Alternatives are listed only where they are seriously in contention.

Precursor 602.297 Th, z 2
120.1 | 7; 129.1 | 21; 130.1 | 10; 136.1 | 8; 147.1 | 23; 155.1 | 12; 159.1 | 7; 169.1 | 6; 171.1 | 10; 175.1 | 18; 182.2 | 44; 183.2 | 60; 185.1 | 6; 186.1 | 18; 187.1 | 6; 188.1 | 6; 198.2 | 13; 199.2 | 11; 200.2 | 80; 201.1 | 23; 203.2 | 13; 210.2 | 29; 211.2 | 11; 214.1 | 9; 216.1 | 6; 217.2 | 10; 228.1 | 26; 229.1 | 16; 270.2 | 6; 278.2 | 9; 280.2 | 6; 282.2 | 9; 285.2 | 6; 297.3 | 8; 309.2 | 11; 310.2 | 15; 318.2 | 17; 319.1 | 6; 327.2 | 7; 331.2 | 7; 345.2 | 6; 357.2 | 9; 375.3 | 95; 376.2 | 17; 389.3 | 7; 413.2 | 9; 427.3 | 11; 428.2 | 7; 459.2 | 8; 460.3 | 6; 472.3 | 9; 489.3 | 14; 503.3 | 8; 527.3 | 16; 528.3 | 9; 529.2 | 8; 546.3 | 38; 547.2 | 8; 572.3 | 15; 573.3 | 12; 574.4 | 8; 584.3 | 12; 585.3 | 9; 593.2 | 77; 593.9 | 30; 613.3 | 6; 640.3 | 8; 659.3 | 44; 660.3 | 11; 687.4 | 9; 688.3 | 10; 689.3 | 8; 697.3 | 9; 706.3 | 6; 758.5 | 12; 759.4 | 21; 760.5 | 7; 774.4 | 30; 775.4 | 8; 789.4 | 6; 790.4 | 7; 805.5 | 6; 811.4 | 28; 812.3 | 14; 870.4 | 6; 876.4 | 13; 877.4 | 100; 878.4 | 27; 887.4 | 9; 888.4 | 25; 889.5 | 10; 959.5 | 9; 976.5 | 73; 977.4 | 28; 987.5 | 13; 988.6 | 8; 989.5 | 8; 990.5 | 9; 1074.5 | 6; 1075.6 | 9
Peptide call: QVVCDLGNPMK - confident, 99%
Molecular formula: C50H86N14O16S2
Share of listed intensity explained: 51%
Bond coverage: 10 of 10
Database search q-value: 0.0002
Measured neutral mass: 1202.579 Da
Order not shown by the fragments: none
Ion assignments: y1-H2O at 129.1 | y1 at 147.1 | a2 at 200.2 | b2 at 228.1 | y2 at 278.2 | b3-H2O at 309.2 | b3-NH3 at 310.2 | b3 at 327.2 | y3-H2O at 357.2 | y3 at 375.3 | y3 iso1 at 376.2 | b4-NH3 at 413.2 | y4-NH3 at 472.3 | y4 at 489.3 | b5-H2O at 527.3 | y5 at 546.3 | y5 iso1 at 547.2 | precursor-H2O^2 at 593.2 | b6-H2O at 640.3 | y6 at 659.3 | y6 iso1 at 660.3 | b7-H2O at 697.3 | y7 at 774.4 | y7 iso1 at 775.4 | b8-H2O at 811.4 | y8 at 877.4 | y8 iso1 at 878.4 | y9 at 976.5 | y9 iso1 at 977.4 | y10 at 1075.6

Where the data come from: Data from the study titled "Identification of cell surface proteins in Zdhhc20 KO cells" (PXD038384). Sampled organism(s): Mus musculus. Cell surface proteins biotinylated with Sulfo-NHS-SS-biotin and enriched, then digested; about 1 µg loaded on Evotips and separated on an Evosep One (15 cm column, 44 min) coupled to an Orbitrap Fusion Lumos, positive mode, with ion trap CID MS2. Sample details: material: pancreatic cancer cells; genotype: wild type (parental); extract: cell surface biotinylation enrichment. Proteins were proteolysed with trypsin. Acquisition details: instrument Orbitrap Fusion Lumos, fragmentation HCD. Expect fragment mass errors of up to 0.5 m/z.